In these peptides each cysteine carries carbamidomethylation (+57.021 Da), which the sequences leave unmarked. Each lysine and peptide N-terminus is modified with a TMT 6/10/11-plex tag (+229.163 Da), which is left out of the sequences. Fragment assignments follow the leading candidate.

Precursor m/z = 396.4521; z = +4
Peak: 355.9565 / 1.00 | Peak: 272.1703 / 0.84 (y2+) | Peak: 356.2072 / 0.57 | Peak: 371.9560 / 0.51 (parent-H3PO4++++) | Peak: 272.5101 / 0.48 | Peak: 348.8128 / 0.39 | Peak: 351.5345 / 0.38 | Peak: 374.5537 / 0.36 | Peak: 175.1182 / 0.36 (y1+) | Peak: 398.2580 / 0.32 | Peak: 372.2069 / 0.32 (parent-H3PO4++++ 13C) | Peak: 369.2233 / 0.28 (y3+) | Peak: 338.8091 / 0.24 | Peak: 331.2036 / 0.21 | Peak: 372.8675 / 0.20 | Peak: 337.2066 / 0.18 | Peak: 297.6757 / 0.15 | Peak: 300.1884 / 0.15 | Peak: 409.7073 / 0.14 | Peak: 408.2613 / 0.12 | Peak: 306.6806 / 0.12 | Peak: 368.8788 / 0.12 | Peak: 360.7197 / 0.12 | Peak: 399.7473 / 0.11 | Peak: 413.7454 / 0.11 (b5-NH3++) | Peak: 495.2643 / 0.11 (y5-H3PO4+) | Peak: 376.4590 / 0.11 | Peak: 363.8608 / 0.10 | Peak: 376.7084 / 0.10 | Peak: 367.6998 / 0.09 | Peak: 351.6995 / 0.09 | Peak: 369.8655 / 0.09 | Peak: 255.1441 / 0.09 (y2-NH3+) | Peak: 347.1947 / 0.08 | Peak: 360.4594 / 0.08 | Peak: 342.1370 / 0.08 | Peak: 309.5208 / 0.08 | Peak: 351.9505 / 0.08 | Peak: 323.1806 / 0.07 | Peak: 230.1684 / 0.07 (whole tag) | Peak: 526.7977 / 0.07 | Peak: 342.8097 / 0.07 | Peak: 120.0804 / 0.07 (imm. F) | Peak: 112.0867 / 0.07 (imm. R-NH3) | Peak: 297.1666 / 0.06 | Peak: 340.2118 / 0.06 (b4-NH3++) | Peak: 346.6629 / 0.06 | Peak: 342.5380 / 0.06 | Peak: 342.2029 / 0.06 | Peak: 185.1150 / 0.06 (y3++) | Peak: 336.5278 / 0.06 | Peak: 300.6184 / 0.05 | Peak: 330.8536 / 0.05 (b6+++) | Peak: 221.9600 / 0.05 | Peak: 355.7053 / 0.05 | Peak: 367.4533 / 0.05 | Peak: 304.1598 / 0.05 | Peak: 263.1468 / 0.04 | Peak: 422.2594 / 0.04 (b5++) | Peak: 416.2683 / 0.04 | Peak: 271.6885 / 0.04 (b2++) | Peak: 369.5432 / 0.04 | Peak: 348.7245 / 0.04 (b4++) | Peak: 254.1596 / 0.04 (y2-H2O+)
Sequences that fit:
  RRPGFM(ox)GS(ph)PPR (confidence 99%)
Formula: C62[13C]4H109N21[15N]O19PS
Error: -0.6 ppm
Backbone bonds with an ion: 7 of 10
Organism: Danio rerio
Neutral mass: 1581.779 Da

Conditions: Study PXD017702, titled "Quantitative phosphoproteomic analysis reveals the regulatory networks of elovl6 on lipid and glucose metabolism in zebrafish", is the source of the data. Origin (species): Danio rerio. Conditions of this sample: material: liver; extract: IMAC phosphopeptide enrichment; tmt mix: wild type and elovl6 knockout livers. The proteins were cleaved with trypsin. Recorded with HCD fragmentation (instrument: Q Exactive Plus).